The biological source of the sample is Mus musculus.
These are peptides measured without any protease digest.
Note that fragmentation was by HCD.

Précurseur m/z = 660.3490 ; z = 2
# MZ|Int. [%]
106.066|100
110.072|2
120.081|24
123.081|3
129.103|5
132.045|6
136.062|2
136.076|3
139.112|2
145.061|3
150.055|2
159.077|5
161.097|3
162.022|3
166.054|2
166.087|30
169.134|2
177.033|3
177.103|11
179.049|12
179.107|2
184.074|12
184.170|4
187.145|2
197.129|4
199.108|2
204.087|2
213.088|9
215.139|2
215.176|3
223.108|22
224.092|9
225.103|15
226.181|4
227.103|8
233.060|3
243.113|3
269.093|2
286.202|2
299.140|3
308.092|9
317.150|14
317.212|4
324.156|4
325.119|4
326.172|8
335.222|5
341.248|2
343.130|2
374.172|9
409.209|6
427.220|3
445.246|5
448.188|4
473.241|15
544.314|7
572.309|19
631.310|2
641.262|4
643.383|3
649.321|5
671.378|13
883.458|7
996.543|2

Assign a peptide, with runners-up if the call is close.
VPEFVVPDLTGF
How sure: near certain

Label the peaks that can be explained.
immonium F at 120.081, y1+ at 166.087, a2+ at 169.134, b2+ at 197.129, y2+ at 223.108, y3+ at 324.156, b3+ at 326.172, internal PEF at 374.172, internal PDLT at 427.220, a4+ at 445.246, b4+ at 473.241, a5+ at 544.314, b5+ at 572.309, y6-H2O+ at 631.310, a6+ at 643.383, y6+ at 649.321, b6+ at 671.378, b8+ at 883.458, b9+ at 996.543

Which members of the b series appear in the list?
b2, b3, b4, b5, b6, b8 and b9.

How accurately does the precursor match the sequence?
The calculated value is m/z 660.3477, and the resulting error is +1.9 ppm.

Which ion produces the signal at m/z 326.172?
m/z 326.172 represents b3+, namely the first 3 residues (VPE), charge 1+.